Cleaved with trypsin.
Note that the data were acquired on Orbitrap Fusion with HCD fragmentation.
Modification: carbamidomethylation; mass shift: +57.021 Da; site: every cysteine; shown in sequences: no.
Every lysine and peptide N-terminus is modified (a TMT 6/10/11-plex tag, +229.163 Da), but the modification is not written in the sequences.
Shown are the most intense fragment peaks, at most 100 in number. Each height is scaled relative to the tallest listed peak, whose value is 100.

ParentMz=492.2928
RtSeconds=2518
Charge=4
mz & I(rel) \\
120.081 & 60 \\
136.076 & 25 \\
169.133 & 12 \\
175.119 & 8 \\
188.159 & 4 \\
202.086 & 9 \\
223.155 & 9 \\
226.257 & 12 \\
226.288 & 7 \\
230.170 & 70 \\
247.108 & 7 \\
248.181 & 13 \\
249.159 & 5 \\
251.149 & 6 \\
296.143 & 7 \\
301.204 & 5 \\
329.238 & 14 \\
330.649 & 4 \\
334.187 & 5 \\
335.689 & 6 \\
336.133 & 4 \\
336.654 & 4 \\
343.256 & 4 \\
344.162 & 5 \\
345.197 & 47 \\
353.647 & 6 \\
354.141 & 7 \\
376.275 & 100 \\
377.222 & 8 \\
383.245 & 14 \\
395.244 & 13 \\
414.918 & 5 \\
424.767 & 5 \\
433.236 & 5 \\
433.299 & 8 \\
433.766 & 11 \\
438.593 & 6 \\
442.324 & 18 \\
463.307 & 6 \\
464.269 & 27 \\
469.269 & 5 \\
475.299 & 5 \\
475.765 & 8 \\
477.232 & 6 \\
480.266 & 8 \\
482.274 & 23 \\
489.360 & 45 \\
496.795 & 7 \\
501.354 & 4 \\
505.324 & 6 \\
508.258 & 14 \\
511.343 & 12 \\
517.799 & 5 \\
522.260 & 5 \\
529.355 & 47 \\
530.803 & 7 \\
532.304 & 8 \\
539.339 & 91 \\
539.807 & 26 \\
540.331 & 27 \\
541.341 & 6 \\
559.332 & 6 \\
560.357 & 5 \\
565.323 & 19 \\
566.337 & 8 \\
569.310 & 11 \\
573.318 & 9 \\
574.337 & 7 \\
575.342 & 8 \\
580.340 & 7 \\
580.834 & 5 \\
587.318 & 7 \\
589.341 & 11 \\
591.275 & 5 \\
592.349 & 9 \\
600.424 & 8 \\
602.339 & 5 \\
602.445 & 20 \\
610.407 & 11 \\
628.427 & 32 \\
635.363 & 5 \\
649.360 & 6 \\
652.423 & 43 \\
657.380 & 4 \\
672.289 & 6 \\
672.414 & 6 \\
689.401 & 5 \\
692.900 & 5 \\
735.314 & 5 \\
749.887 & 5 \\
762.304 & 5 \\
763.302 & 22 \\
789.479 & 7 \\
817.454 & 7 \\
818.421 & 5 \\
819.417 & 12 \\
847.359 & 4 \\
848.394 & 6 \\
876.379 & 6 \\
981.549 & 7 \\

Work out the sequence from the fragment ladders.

The 4+ precursor ion, m/z 492.2928, has neutral mass 1965.142 Da.

Beginning at water plus a proton (19.018), read the y ions from the C-terminus:
y1 376.275: +357.257 = K(+229.16)
y2 539.339: +163.064 = Y
y3 652.423: +113.084 = L/I
y4 789.479: +137.056 = H
Interval from the last y ion to the full peptide (MH+): 1176.67 = a gap that this step does not resolve

b ladder from the N-terminus, baseline proton = 1.007:
b1 329.238: +328.231 = V with the terminal +229.16
b2 442.324: +113.086 = L/I
b3 529.355: +87.031 = S
b4 628.427: +99.072 = V
b 981.549: +353.122 = a gap that this step does not resolve

Across the two ladders, b 981.549 to the complement of y 789.479: 196.13 = possibly P + V

These singly charged ions give only part of the sequence: VLSV<353.122><196.13>HLYK. I and L are not distinguished.

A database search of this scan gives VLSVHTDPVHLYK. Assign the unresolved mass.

- HTD: calculated 353.134, observed 353.122
- PV: calculated 196.121, observed 196.13
Total: 1965.145 Da calculated, 1965.142 Da from the precursor.

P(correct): 0.99
Labelled peaks: 136.076 Y immonium; 223.155 internal HL-CO; 230.170 cleaved tag; 251.149 internal HL; 329.238 b1; 334.187 internal PVH; 336.133 internal HTD-H2O; 354.141 internal HTD; 376.275 y1; 383.245 b5 2+; 395.244 y4 2+; 424.767 b6-H2O 2+; 433.766 b6 2+; 442.324 b2; 482.274 b7-H2O 2+; 501.354 a3; 511.343 b3-H2O; 529.355 b3; 530.803 b8-H2O 2+; 539.339 y2; 539.807 b8 2+; 580.340 b9-H2O 2+; 589.341 b9 2+; 600.424 a4; 610.407 b4-H2O; 628.427 b4; 652.423 y3; 789.479 y4; 981.549 b7